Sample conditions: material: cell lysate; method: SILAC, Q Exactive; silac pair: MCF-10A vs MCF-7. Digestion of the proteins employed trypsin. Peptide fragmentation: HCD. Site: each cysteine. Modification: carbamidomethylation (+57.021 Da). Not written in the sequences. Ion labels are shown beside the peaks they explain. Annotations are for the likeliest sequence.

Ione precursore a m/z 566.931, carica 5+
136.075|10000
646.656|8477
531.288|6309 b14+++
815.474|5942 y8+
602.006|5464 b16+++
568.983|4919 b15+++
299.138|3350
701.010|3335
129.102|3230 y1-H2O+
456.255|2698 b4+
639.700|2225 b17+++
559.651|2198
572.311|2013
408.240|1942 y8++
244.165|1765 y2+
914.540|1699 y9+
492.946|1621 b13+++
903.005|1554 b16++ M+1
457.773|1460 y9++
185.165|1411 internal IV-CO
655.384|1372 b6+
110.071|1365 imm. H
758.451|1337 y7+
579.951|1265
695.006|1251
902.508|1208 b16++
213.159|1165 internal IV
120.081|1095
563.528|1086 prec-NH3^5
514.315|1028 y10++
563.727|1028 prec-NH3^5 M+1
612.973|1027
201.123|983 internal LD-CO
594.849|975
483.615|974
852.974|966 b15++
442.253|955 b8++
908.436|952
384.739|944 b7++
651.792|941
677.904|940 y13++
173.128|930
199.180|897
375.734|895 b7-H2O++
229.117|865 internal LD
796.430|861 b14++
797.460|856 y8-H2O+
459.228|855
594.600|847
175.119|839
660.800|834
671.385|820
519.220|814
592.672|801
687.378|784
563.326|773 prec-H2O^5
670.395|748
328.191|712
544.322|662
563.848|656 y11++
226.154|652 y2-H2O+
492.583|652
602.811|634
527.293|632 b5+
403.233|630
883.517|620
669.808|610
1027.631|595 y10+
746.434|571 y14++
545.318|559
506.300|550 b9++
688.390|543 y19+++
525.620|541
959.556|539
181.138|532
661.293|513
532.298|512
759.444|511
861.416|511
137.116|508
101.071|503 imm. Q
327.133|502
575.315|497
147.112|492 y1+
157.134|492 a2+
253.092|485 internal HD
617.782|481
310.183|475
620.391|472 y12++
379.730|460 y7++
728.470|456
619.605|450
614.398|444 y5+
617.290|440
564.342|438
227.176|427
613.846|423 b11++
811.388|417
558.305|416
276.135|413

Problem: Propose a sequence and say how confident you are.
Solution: ALRDAKLDKSQIHDIVLVGGSTRIPK
Conf.: 99%

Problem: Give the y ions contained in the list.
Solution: y1, y2, y5, y7, y8, y9, y10, y11, y12, y13, y14 and y19.